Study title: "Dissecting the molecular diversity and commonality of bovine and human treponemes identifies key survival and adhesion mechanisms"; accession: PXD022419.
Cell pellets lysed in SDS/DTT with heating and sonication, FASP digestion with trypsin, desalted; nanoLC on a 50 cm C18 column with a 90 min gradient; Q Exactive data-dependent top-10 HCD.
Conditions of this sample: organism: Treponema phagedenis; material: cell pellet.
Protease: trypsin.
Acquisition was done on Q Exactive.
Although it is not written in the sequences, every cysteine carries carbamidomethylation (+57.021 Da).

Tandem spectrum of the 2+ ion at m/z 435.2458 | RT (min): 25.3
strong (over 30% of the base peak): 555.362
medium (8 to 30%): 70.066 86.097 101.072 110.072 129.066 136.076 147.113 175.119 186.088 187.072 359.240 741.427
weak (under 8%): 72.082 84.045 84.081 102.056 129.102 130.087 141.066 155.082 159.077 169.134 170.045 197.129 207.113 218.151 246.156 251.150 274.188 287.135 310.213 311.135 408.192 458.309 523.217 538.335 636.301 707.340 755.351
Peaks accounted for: 175.12 is y1, 246.16 is y2, 359.24 is y3, 458.31 is y4, 555.36 is y5, 741.43 is y7, 129.07 is b2, 186.09 is b3, 538.34 is y5-NH3, 101.07 is a2, 159.08 is internal-GE-CO, 169.13 is internal-PV-CO, 187.07 is internal-GE, 197.13 is internal-PV, 310.21 is internal-PVI, 70.07 is imm(P), 72.08 is imm(V), 84.05 is imm(E-H2O), 86.10 is imm(L/I), 102.06 is imm(E)
ID: GAGEPVIAR (99%)
Theoretical neutral mass: 868.4767 Da | Precursor mass error: +0.4 ppm | Intensity explained: 67% | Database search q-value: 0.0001 | Stretches of unproven order: G1-A2
Further peaks fit a co-eluting peptide: YAIDCTK, charge 2, m/z 435.71; its peaks: 147.11 is y1, 408.19 is y3, 523.22 is y4, 636.30 is y5, 707.34 is y6